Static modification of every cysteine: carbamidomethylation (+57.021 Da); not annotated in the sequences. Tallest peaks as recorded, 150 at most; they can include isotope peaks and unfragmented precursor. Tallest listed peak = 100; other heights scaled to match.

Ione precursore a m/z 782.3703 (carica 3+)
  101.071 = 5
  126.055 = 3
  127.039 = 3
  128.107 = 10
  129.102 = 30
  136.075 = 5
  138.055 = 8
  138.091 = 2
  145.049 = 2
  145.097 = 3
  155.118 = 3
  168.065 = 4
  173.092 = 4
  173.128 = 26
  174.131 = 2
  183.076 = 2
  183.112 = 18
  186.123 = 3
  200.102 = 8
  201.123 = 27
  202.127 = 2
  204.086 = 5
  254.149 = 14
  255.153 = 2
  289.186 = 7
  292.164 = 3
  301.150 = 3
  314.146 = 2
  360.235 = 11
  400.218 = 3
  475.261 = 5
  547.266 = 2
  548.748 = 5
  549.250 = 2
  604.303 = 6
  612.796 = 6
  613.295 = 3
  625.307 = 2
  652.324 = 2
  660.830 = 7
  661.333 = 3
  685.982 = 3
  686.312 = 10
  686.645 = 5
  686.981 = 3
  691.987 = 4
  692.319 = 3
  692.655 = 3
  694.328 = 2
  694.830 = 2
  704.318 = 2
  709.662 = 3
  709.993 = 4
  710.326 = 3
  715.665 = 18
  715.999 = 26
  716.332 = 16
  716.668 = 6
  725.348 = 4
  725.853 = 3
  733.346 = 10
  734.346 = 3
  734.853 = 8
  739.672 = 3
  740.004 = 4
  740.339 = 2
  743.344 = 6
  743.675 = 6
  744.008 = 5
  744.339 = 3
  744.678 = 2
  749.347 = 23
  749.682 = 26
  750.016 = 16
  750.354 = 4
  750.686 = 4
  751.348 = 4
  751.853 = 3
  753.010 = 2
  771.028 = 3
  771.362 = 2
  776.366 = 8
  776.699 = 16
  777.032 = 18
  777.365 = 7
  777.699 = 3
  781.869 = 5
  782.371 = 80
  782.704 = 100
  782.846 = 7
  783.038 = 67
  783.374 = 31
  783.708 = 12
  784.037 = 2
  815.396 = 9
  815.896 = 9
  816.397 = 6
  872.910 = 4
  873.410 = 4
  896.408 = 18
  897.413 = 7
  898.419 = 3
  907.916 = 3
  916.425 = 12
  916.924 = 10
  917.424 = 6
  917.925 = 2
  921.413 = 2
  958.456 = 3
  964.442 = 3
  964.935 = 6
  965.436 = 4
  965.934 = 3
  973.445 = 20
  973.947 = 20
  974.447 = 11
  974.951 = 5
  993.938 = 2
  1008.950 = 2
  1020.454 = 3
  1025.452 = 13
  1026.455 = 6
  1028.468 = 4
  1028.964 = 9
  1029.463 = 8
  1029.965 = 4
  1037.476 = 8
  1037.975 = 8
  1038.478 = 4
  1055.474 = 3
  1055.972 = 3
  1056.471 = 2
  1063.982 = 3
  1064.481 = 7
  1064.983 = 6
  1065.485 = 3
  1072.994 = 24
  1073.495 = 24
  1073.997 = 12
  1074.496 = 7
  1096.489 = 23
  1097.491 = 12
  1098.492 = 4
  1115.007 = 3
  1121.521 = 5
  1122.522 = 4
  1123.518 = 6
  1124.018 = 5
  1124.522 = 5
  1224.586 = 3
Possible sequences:
1. VTAQNSDKNYKAEYEEDRGK | 99%
PTMs: none
Molecular formula: C98H153N29O38
Monoisotopic mass: 2344.0931 Da
Precursor error: -1.7 ppm
Backbone bonds with an ion: 17 of 19
Protein match: Nebulin (NEB, P20929)
Organism: Homo sapiens
Labelled peaks: 101.07: imm. Q | 129.10: y1-H2O+ | 136.08: imm. Y | 145.10: TA-CO internal | 173.09: TA internal | 173.13: a2+ | 174.13: a2+ isotope | 183.11: b2-H2O+ | 186.12: y2-H2O+ | 200.10: AQ internal | 201.12: b2+ | 202.13: b2+ isotope | 254.15: b3-H2O+ | 255.15: b3-H2O+ isotope | 292.16: YK internal | 301.15: TAQ internal | 314.15: AQN internal | 360.24: y3+ | 400.22: b4+ | 475.26: y4+ | 548.75: y9++ | 549.25: y9++ isotope | 604.30: y5+ | 612.80: y10++ | 613.30: y10++ isotope | 625.31: b11++ | 660.83: b12++ | 661.33: b12++ isotope | 691.99: y17+++ | 692.32: y17+++ isotope | 692.66: y17+++ 2nd isotope | 694.33: y11++ | 694.83: y11++ isotope | 715.67: y18+++ | 716.00: y18+++ isotope | 716.33: y18+++ 2nd isotope | 716.67: y18+++ 3rd isotope | 725.35: b13++ | 725.85: b13++ isotope | 733.35: y6+ | 734.35: y6+ isotope | 749.35: y19+++ | 749.68: y19+++ isotope | 750.02: y19+++ 2nd isotope | 750.35: y19+++ 3rd isotope | 751.35: y12++ | 751.85: y12++ isotope | 776.37: parent-H2O+++ | 776.70: parent-NH3+++ | 777.03: parent-NH3+++ isotope | 777.37: parent-NH3+++ 2nd isotope | 777.70: parent-NH3+++ 3rd isotope | 782.37: parent+++ | 782.70: parent+++ isotope | 783.04: parent+++ 2nd isotope | 783.37: parent+++ 3rd isotope | 815.40: y13++ | 815.90: y13++ isotope | 816.40: y13++ 2nd isotope | 872.91: y14++ | 873.41: y14++ isotope | 896.41: y7+ | 897.41: y7+ isotope | 898.42: y7+ 2nd isotope | 907.92: y15-NH3++ | 916.43: y15++ | 916.92: y15++ isotope | 917.42: y15++ 2nd isotope | 917.93: y15++ 3rd isotope | 958.46: b9+ | 964.44: y16-H2O++ | 964.94: y16-NH3++ | 965.44: y16-NH3++ isotope | 965.93: y16-NH3++ 2nd isotope | 973.45: y16++ | 973.95: y16++ isotope | 974.45: y16++ 2nd isotope | 974.95: y16++ 3rd isotope | 1025.45: y8+ | 1026.46: y8+ isotope | 1028.47: y17-H2O++ | 1028.96: y17-NH3++ | 1029.46: y17-NH3++ isotope | 1029.97: y17-NH3++ 2nd isotope | 1037.48: y17++ | 1037.98: y17++ isotope | 1038.48: y17++ 2nd isotope | 1063.98: y18-H2O++ | 1064.48: y18-NH3++ | 1064.98: y18-NH3++ isotope | 1065.49: y18-NH3++ 2nd isotope | 1072.99: y18++ | 1073.50: y18++ isotope | 1074.00: y18++ 2nd isotope | 1074.50: y18++ 3rd isotope | 1096.49: y9+ | 1097.49: y9+ isotope | 1098.49: y9+ 2nd isotope | 1115.01: y19-NH3++ | 1121.52: b10+ | 1122.52: b10+ isotope | 1123.52: y19++ | 1124.02: y19++ isotope | 1124.52: y19++ 2nd isotope | 1224.59: y10+

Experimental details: The sample analysed here came from Homo sapiens. Sample details: method: strong cation exchange fractionation; extract: strong cation exchange peptide fraction; fraction: SCX fraction 5. Proteins were proteolysed with trypsin. Frag. method: HCD.